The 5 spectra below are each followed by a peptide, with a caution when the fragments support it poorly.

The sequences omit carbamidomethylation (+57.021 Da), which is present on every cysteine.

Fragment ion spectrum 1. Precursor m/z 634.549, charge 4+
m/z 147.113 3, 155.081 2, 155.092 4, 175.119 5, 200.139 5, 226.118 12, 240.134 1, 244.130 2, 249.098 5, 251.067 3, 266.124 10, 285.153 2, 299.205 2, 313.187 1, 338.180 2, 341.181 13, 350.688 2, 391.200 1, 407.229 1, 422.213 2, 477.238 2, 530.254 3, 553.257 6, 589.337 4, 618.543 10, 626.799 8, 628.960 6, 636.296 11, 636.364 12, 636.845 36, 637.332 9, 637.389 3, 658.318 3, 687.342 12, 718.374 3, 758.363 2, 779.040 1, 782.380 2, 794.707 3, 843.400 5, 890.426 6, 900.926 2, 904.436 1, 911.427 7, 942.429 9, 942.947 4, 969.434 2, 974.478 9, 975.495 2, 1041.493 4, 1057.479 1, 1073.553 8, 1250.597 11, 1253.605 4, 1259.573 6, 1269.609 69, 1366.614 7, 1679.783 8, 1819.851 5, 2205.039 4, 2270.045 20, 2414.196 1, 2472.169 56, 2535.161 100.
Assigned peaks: 175.119 -> y1, 589.337 -> y5, 718.374 -> y6, 240.134 -> y6+++, 890.426 -> y8, 942.429 -> y17++, 1057.479 -> y19++, 2270.045 -> y21, 266.124 -> b2, 422.213 -> b4, 553.257 -> b5, 350.688 -> y6-H2O++, 249.098 -> b2-NH3, 2535.161 -> prec
Shortlist:
#1 HQGVMVGMGQKDS[Formyl]YVGDEAQSKR | 15%
#2 HQGVMVGMGQK[Formyl]DSYVGDEAQSKR | 10%
Observed mass: 2534.167 Da

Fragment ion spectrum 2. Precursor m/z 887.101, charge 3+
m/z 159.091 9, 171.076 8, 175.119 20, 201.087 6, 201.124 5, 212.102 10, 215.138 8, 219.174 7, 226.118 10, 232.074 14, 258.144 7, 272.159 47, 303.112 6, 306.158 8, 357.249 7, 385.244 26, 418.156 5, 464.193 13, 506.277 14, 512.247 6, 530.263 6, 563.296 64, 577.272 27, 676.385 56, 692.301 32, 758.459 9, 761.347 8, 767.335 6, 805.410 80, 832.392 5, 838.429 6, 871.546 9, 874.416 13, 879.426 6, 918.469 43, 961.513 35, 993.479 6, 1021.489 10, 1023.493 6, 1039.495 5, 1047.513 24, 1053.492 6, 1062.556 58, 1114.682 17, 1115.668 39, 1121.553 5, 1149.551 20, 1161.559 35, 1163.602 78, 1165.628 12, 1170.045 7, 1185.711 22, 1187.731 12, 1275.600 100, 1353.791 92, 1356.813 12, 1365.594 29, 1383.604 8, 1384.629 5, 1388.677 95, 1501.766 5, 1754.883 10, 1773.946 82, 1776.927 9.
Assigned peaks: 175.119 -> y1, 306.158 -> y2, 506.277 -> y4, 563.296 -> y5, 676.385 -> y6, 805.410 -> y7, 961.513 -> y8, 1062.556 -> y9, 1163.602 -> y10, 201.087 -> b2, 1053.492 -> b9, 1383.604 -> b13, 692.301 -> b13++, 1047.513 -> y19-H2O++, 530.263 -> b5-H2O, 1365.594 -> b13-H2O, 258.144 -> internal-GTV, 272.159 -> internal-GTI
Shortlist:
#1 EAFSLFDKDGDGTITTK[Formyl]ELGTVMR | 90%
PTMs: formylation on K17 | Explained intensity: 40% | Observed mass: 2658.281 Da | Order not shown by the fragments: E1-A2, F3-D9, G10-T13, T21-V22

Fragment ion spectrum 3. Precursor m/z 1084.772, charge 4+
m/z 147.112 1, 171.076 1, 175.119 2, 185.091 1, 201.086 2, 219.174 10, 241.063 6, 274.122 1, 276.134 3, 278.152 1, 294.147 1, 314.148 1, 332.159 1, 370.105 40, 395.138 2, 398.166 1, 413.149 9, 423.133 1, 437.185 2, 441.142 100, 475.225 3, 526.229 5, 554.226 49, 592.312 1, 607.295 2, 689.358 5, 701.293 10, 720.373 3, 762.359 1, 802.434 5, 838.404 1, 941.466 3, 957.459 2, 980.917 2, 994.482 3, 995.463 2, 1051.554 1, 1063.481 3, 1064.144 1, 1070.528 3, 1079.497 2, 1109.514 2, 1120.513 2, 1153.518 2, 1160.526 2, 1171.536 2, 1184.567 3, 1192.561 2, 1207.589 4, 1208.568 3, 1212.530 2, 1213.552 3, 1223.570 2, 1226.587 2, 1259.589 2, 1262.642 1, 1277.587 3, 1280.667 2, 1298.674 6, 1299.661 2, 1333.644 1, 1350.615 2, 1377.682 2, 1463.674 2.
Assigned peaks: nothing assigned
Shortlist: unidentified
Observed mass: 4335.059 Da

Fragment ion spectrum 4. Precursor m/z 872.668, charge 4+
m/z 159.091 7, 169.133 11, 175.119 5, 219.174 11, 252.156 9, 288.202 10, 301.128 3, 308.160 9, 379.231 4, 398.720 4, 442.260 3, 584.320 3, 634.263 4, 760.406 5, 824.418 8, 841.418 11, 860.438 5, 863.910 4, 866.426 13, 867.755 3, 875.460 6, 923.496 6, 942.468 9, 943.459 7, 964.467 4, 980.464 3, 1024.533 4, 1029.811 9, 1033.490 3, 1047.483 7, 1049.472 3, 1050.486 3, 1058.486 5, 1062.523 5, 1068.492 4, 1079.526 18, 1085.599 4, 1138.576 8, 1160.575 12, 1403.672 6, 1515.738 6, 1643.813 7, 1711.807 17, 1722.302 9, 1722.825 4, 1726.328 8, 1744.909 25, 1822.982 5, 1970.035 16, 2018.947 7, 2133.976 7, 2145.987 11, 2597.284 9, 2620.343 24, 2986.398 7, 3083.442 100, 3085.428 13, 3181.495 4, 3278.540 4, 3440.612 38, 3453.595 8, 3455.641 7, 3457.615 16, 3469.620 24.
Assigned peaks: nothing assigned
Shortlist: unassigned
Observed mass: 3486.643 Da

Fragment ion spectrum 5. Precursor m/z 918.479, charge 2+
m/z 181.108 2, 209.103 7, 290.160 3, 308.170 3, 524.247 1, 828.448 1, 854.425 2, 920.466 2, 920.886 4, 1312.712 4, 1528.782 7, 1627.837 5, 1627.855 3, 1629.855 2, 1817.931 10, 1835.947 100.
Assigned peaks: 1312.712 -> y12, 1528.782 -> y14, 1627.855 -> y15, 209.103 -> b2, 308.170 -> b3, 524.247 -> b5, 290.160 -> b3-H2O, 181.108 -> a2, 1835.947 -> prec
Shortlist:
#1 HAVSEGTK[Acetyl]AVTKYTSSK | 20%
#2 HAVSEGTKAVTK[Acetyl]YTSSK | 15%
Observed mass: 1834.943 Da

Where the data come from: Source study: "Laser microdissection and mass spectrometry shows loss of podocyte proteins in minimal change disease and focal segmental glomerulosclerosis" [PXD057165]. Source organism: Homo sapiens. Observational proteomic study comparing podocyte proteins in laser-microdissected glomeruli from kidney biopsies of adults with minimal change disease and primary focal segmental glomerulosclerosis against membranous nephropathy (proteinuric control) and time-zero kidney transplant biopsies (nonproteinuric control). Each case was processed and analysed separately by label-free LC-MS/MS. Recorded for this sample: material: kidney glomeruli (laser-microdissected, FFPE biopsy); clinical group: membranous nephropathy. Digestion of the proteins employed trypsin. The instrument used was Q Exactive.